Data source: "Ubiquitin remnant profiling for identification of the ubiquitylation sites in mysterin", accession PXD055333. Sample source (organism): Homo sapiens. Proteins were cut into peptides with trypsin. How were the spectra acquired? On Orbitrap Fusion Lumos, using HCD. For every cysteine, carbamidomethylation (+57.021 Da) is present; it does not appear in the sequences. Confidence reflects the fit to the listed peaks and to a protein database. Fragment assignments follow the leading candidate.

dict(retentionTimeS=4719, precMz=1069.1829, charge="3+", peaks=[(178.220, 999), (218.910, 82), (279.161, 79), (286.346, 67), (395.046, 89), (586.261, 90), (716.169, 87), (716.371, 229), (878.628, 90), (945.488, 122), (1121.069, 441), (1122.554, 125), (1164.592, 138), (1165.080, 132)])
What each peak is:
716.371: y5
1121.069: y20^2
1164.592: y21^2 +S
Assignment: NASGQSWFSPPASPFGQSSVQTIQPK[+114.0429]RDS [low, 60%]
Precursor neutral mass: 3204.527 Da